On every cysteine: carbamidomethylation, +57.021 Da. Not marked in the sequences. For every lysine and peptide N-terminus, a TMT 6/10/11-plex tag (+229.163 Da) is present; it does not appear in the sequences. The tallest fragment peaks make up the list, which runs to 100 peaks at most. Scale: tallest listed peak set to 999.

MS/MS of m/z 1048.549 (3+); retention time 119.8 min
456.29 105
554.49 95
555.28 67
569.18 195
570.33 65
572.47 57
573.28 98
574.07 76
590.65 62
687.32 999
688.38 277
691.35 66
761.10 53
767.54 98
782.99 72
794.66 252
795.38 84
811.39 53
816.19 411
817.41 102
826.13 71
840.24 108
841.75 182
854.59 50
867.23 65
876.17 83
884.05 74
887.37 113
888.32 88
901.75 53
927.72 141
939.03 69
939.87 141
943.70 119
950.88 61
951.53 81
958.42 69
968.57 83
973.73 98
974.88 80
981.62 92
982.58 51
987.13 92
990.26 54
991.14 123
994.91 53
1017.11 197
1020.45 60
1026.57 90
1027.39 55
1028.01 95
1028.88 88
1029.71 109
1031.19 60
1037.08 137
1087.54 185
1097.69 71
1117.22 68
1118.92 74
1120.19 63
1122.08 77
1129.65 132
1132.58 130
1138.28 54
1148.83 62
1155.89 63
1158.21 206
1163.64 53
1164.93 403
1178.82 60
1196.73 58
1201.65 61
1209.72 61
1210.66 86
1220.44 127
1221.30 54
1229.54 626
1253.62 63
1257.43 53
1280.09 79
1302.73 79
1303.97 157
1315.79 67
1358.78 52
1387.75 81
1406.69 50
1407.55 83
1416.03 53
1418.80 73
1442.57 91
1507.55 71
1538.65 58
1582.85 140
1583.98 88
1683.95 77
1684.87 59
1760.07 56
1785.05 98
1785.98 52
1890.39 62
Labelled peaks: y7 (687.32), y8 (816.19), y9 (887.37), y10 (958.42), y11 (1087.54), y21(2+) (968.57), b2 (456.29), b5 (767.54), b7 (951.53), b14 (1582.85), b15 (1683.95), b16 (1785.05), b23(2+) (1164.93), b24(2+) (1229.54), y6-NH3 (573.28), y16-H2O (1442.57), b16-H2O(2+) (884.05), b17-H2O(2+) (927.72), b22-H2O(2+) (1120.19), y7 13C (688.38), b14 13C (1583.98), b15 13C (1684.87), b16 13C (1785.98)
Peptide matches:
* LLLPTPSVSATTTATTSGGAEAAEPGAESAR (very strong)
Bonds covered: 12 of 30
Source protein: SWI/SNF chromatin-remodeling complex subunit snf22 (PAPYR_3958, A0ABQ8UT29)
Organism: Paratrimastix pyriformis
Precursor neutral mass: 3142.625 Da
Order taken from the database: L1-L2, L3-T5, P6-S7, V8-A10, T11-A14, S17-A20, P25-R31

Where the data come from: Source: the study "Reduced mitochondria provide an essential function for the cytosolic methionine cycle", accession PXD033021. The material is from Paratrimastix pyriformis. Sample details: material: cells; tmt channels: differential centrifugation subcellular fractions (LOPIT). Digest: trypsin. MS instrument: Orbitrap Fusion | fragmentation: CID. Fragment tolerance: 0.5 m/z.